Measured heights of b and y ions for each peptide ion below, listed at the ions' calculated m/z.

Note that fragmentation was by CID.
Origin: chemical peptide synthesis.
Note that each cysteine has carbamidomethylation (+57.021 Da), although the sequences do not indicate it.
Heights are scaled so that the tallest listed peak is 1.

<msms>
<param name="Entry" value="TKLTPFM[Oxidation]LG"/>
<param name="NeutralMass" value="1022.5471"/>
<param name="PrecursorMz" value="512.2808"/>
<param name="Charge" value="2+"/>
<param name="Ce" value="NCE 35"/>
<mass_to_charge>189.123 230.150 336.159 343.234 418.223 444.282 461.757 474.765 483.227 580.280 681.328 688.403 794.412 835.438</mass_to_charge>
<ab>0.04 0.06 0.02 0.07 0.05 0.88 0.04 0.30 0.03 1.00 0.09 0.03 0.12 0.14</ab>
<ion>"y2" "b2" "y3" "b3" "b7^2+" "b4" "y8^2+" "b8^2+" "y4" "y5" "y6" "b6" "y7" "b7"</ion>
</msms>

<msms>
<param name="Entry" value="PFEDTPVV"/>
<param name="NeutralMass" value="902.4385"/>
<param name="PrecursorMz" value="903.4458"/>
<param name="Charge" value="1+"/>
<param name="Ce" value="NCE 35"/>
<mass_to_charge>314.207 374.171 415.255 489.198 530.282 590.246 659.325 687.298 786.367 806.393</mass_to_charge>
<ab>0.10 0.26 0.12 0.42 0.03 1.00 0.03 0.12 0.57 0.01</ab>
<ion>"y3" "b3" "y4" "b4" "y5" "b5" "y6" "b6" "b7" "y7"</ion>
</msms>

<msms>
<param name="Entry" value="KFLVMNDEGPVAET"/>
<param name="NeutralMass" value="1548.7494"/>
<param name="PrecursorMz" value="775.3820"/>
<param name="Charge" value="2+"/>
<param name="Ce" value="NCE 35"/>
<mass_to_charge>249.108 276.171 320.145 389.255 488.323 489.242 516.266 517.752 566.279 573.288 615.813 619.364 651.332 702.330 715.853 733.407 817.357 848.433 931.400 977.476 1034.498 1062.441 1131.550 1161.509 1230.619 1274.593 1301.656</mass_to_charge>
<ab>0.05 0.02 0.07 0.08 0.35 0.08 0.11 0.03 0.04 0.14 0.10 0.26 0.23 0.22 1.00 0.12 0.08 0.14 0.14 0.27 0.20 0.28 0.03 0.11 0.77 0.03 0.48</ab>
<ion>"y2" "b2" "y3" "b3" "b4" "b8^2+" "y5" "b9^2+" "b10^2+" "y6" "b11^2+" "b5" "b12^2+" "y7" "b13^2+" "b6" "y8" "b7" "y9" "b8" "b9" "y10" "b10" "y11" "b11" "y12" "b12"</ion>
</msms>

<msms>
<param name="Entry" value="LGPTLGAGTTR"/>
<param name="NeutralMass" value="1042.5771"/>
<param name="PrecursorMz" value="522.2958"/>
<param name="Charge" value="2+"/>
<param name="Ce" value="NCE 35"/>
<mass_to_charge>276.167 369.213 377.214 434.236 437.243 465.754 482.297 505.273 539.319 562.294 610.356 667.377 675.378 776.426 873.479 930.500</mass_to_charge>
<ab>0.01 0.03 0.03 0.13 1.00 0.18 0.32 0.10 0.03 0.80 0.07 0.01 0.14 0.03 0.03 0.03</ab>
<ion>"y2" "b4" "y3" "y4" "y9^2+" "y10^2+" "b5" "y5" "b6" "y6" "b7" "b8" "y7" "y8" "y9" "y10"</ion>
</msms>

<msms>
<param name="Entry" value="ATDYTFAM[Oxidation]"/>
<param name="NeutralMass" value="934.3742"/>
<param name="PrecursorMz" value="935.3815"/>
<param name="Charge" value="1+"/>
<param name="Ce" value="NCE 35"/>
<mass_to_charge>384.159 451.182 485.206 552.230 648.270 699.298 763.297 770.336</mass_to_charge>
<ab>0.35 0.03 0.29 0.11 0.15 0.71 0.11 1.00</ab>
<ion>"y3" "b4" "y4" "b5" "y5" "b6" "y6" "b7"</ion>
</msms>

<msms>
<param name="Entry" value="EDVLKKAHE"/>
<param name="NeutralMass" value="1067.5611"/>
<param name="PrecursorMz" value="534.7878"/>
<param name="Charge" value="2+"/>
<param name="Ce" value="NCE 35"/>
<mass_to_charge>242.629 245.077 285.119 344.145 356.156 363.219 412.753 457.229 461.261 470.267 484.251 585.324 612.346 713.419 725.430 784.456 824.499 921.515 939.526</mass_to_charge>
<ab>0.02 0.14 0.09 0.14 0.09 0.09 0.45 0.11 1.00 0.45 0.39 0.05 0.36 0.09 0.25 0.05 0.05 0.07 0.02</ab>
<ion>"y4^2+" "b2" "y2" "b3" "y3" "y6^2+" "y7^2+" "b4" "b8^2+" "y8^2+" "y4" "b5" "y5" "b6" "y6" "b7" "y7" "b8" "y8"</ion>
</msms>

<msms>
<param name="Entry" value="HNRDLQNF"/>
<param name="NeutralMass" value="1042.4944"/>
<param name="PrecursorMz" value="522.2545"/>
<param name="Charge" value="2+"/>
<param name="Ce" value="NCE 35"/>
<mass_to_charge>166.086 252.109 262.122 280.129 318.664 382.694 408.210 439.715 636.321 764.380 792.400 878.423 906.443</mass_to_charge>
<ab>0.02 0.05 0.03 0.10 0.02 0.31 0.05 1.00 0.08 0.21 0.07 0.01 0.16</ab>
<ion>"y1" "b2" "b4^2+" "y2" "b5^2+" "b6^2+" "b3" "b7^2+" "b5" "b6" "y6" "b7" "y7"</ion>
</msms>

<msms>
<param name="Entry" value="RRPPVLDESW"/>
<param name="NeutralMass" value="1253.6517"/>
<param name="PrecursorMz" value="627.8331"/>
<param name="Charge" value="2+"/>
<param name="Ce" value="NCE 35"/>
<mass_to_charge>205.097 292.129 303.695 313.210 360.237 417.751 482.272 525.788 606.383 942.457</mass_to_charge>
<ab>0.01 0.03 0.02 0.06 0.05 1.00 0.20 0.07 0.03 0.14</ab>
<ion>"y1" "y2" "b5^2+" "b2" "b6^2+" "b7^2+" "b8^2+" "b9^2+" "b5" "y8"</ion>
</msms>

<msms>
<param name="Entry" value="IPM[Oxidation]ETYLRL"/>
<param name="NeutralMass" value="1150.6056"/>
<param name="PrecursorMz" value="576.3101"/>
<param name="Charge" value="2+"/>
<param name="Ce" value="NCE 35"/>
<mass_to_charge>288.203 401.287 471.242 487.222 510.763 519.768 564.350 665.398 751.333 794.441 941.476 1038.529</mass_to_charge>
<ab>0.02 0.02 0.03 0.03 0.06 1.00 0.04 0.04 0.02 0.06 0.06 0.02</ab>
<ion>"y2" "y3" "y7^2+" "b4" "b8^2+" "y8^2+" "y4" "y5" "b6" "y6" "y7" "y8"</ion>
</msms>

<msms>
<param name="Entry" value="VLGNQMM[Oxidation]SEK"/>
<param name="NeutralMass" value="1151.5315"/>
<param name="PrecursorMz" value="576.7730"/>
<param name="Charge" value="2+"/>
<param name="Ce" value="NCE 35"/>
<mass_to_charge>213.160 270.181 276.155 363.187 384.224 385.165 442.186 470.697 510.223 512.283 527.239 641.263 643.323 769.322 790.359 877.391 883.365 940.386 1006.433 1053.470</mass_to_charge>
<ab>0.14 0.03 0.01 0.10 0.03 0.01 0.02 0.22 0.08 0.04 0.34 0.16 0.02 0.09 0.03 0.08 0.09 1.00 0.03 0.02</ab>
<ion>"b2" "b3" "y2" "y3" "b4" "y6^2+" "y7^2+" "y8^2+" "y4" "b5" "y9^2+" "y5" "b6" "y6" "b7" "b8" "y7" "y8" "b9" "y9"</ion>
</msms>

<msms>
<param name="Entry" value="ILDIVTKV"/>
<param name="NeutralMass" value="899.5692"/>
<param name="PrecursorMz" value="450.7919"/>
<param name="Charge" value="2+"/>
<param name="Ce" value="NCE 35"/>
<mass_to_charge>227.175 246.181 342.202 347.229 392.252 446.297 455.286 554.355 559.381 655.403 674.408 783.497 787.492</mass_to_charge>
<ab>0.37 0.07 0.18 0.09 0.48 0.02 0.02 0.13 0.11 0.14 1.00 0.30 0.08</ab>
<ion>"b2" "y2" "b3" "y3" "b7^2+" "y4" "b4" "b5" "y5" "b6" "y6" "b7" "y7"</ion>
</msms>

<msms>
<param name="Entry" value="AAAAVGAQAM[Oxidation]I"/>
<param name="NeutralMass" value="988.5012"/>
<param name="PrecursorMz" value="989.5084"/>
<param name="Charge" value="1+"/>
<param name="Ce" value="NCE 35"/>
<mass_to_charge>350.174 384.224 441.246 478.233 512.283 549.270 606.292 640.341 705.360 711.378 776.397 847.434 858.414 918.471</mass_to_charge>
<ab>0.02 0.03 0.03 0.10 0.12 0.06 0.39 0.33 0.34 0.69 0.29 0.27 1.00 0.05</ab>
<ion>"y3" "b5" "b6" "y4" "b7" "y5" "y6" "b8" "y7" "b9" "y8" "y9" "b10" "y10"</ion>
</msms>

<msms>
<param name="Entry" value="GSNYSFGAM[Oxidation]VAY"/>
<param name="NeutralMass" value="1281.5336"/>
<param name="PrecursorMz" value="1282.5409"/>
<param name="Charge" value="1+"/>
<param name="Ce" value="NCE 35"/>
<mass_to_charge>499.222 570.259 627.281 656.267 713.289 774.349 784.326 861.381 931.361 1024.444 1030.430 1101.467 1138.487</mass_to_charge>
<ab>0.04 0.03 0.07 0.04 0.02 0.26 0.11 0.23 0.25 0.09 0.75 1.00 0.07</ab>
<ion>"y4" "y5" "y6" "b6" "b7" "y7" "b8" "y8" "b9" "y9" "b10" "b11" "y10"</ion>
</msms>